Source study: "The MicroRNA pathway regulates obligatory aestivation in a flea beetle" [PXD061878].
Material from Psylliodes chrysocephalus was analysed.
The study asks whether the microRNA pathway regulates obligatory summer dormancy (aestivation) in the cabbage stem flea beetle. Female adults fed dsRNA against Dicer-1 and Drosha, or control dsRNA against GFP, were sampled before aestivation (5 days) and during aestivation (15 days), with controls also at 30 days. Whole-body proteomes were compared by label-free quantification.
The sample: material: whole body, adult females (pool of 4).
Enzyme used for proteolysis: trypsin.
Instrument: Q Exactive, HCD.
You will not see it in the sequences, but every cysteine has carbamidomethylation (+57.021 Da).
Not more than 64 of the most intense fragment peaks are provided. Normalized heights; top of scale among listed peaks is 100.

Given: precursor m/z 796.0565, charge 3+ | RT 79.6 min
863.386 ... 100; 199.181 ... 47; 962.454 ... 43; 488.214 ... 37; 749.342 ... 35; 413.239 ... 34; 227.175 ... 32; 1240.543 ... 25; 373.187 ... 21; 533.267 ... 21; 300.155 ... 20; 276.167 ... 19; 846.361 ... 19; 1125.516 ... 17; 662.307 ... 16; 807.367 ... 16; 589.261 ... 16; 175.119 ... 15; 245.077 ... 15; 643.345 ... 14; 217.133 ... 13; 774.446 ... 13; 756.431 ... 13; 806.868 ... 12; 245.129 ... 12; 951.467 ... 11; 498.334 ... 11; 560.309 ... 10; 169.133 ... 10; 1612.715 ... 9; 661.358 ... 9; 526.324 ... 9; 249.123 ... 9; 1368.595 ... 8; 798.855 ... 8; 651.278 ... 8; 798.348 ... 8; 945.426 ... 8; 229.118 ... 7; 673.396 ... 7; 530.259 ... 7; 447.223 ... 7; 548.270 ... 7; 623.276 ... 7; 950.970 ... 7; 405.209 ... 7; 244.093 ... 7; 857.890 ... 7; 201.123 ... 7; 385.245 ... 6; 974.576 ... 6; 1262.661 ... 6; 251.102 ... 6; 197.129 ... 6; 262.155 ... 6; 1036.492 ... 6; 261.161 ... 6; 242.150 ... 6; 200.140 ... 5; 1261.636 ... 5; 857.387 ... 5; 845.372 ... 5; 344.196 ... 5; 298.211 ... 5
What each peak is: {"175.119": "y1", "276.167": "y2", "405.209": "y3", "533.267": "y4", "662.307": "y5", "749.342": "y6", "863.386": "y7", "962.454": "y8", "1125.516": "y9", "1240.543": "y10", "1368.595": "y11", "1612.715": "y13", "806.868": "y13²⁺", "857.387": "y14²⁺", "227.175": "b2", "298.211": "b3", "413.239": "b4", "526.324": "b5", "673.396": "b6", "774.446": "b7", "1261.636": "b11", "845.372": "y7-H2O", "846.361": "y7-NH3", "945.426": "y8-NH3", "798.348": "y13-NH3²⁺", "756.431": "b7-H2O", "199.181": "a2", "385.245": "a4", "201.123": "int(DI-CO)", "217.133": "int(PF-CO)", "229.118": "int(DI)", "244.093": "int(QD)", "245.129": "int(PF)", "249.123": "int(FT)", "261.161": "int(IF)", "300.155": "int(IAD)", "373.187": "int(PFQ)", "447.223": "int(ADIF)", "488.214": "int(PFQD)", "651.278": "int(PFQDY)", "798.855": "y13-NH3²⁺ isotope", "807.367": "y13²⁺ isotope", "857.890": "y14²⁺ isotope"}
Proposed peptide: IIADIFTPFQDYVNSEQETR (99%)
Mods: none | Elemental formula: C107H160N26O36 | Calculated mass: 2385.1489 Da | Error: -0.5 ppm | Bonds covered: 17 of 19 | From protein: Translin (PSYICH_LOCUS91, A0A9P0CH46) | Protein's organism: Psylliodes chrysocephalus | Neutral mass: 2385.148 Da | Residues the ladder does not order: P8-F9